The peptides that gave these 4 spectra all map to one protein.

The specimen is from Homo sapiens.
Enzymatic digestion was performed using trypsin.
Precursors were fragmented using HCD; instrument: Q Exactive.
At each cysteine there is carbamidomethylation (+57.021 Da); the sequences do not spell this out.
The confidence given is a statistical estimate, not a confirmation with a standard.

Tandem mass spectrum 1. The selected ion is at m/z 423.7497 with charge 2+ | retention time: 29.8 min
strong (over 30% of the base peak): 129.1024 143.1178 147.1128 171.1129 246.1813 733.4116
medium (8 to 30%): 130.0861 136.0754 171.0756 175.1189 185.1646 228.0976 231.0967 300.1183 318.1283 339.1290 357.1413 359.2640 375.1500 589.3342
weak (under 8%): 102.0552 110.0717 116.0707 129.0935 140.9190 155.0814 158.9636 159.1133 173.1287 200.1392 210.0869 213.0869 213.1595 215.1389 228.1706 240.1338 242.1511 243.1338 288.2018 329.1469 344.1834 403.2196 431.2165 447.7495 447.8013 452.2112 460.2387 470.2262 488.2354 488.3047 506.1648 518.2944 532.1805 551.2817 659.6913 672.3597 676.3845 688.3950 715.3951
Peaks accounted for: 129.1024 y1-H2O+, 130.0861 y1-NH3+, 143.1178 a2+, 147.1128 y1+, 171.1129 b2+, 228.1706 y2-H2O+, 240.1338 b3-H2O+, 246.1813 y2+, 300.1183 int(STQ[Deamidated]-H2O), 318.1283 int(STQ[Deamidated]), 344.1834 int(TQ[Deamidated]I), 359.2640 y3+, 375.1500 int(GSTQ[Deamidated]), 431.2165 int(STQ[Deamidated]I), 460.2387 a5+, 470.2262 b5-H2O+, 488.2354 b5+, 488.3047 y4+, 676.3845 y6+, 715.3951 y7-H2O+, 733.4116 y7+
Peptide matches:
1. LGSTQ[Deamidated]IVK, probability 99%

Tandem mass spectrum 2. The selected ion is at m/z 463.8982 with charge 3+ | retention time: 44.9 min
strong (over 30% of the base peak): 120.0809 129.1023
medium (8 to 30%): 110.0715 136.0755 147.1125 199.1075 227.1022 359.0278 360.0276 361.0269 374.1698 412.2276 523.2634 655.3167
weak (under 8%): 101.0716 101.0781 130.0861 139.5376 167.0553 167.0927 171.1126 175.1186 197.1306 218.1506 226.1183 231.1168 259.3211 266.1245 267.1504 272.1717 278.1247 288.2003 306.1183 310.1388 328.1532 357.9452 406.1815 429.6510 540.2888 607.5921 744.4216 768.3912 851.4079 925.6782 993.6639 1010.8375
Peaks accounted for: 101.0716 imm(Q), 110.0715 imm(H), 120.0809 imm(F), 129.1023 y1-H2O+, 130.0861 y1-NH3+, 147.1125 y1+, 171.1126 a2+, 199.1075 b2+, 218.1506 y2+, 227.1022 int(PE), 266.1245 int(GHA), 310.1388 b3-H2O+, 328.1532 b3+, 374.1698 int(PEF), 412.2276 y4+, 523.2634 y5-NH3+, 540.2888 y5+, 655.3167 y6+, 768.3912 y7+
Peptide matches:
1. TPEFFIDQGHAK, probability 99%

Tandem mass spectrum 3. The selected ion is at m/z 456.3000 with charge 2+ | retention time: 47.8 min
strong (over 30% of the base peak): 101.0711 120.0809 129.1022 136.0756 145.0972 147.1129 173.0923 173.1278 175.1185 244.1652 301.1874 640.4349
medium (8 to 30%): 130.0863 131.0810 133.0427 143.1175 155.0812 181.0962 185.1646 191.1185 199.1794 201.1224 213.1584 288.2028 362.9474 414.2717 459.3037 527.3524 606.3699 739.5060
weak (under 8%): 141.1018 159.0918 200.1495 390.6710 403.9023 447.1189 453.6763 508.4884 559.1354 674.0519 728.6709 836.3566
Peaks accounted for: 129.1022 y1-H2O+, 130.0863 y1-NH3+, 145.0972 a2+, 147.1129 y1+, 155.0812 b2-H2O+, 173.0923 b2+, 185.1646 int(VL-CO), 213.1584 int(VL), 244.1652 y2+, 301.1874 y3+, 414.2717 y4+, 527.3524 y5+, 640.4349 y6+, 739.5060 y7+
Peptide matches:
1. TAVLILGPK, probability 99%

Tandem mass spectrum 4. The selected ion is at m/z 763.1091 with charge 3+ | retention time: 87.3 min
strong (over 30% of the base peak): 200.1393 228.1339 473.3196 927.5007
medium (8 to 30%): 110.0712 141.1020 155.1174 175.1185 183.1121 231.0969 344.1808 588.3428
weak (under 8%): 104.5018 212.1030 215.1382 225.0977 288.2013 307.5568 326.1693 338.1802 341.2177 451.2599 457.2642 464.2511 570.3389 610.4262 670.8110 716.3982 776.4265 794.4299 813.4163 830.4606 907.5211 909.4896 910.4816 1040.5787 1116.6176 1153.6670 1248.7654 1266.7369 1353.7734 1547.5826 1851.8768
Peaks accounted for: 110.0712 imm(H), 175.1185 y1+, 200.1393 a2+, 212.1030 int(PN), 215.1382 int(IT), 225.0977 int(HS), 228.1339 b2+, 231.0969 int(TE), 288.2013 y2+, 326.1693 int(ITE-H2O), 338.1802 int(IHS), 341.2177 b3+, 344.1808 int(ITE), 457.2642 int(IITE), 464.2511 y8++, 473.3196 y4+, 588.3428 y5+, 716.3982 y6+, 813.4163 y7-NH3+, 910.4816 y8-NH3+, 927.5007 y8+, 1040.5787 y9+, 1153.6670 y10+, 1266.7369 y11+, 1353.7734 y12+
Peptide matches:
1. NIITEIIHSILLPNQN[Deamidated]GKLR, probability 98%

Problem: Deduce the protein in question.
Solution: BPI fold-containing family B member 1 (BPIFB1, Q8TDL5).

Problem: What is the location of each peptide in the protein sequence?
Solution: TAVLILGPK (26-34), LGSTQIVK (332-339), TPEFFIDQGHAK (345-356), NIITEIIHSILLPNQNGKLR (424-443).

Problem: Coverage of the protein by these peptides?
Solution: Of 484 residues, they cover 49 (10%).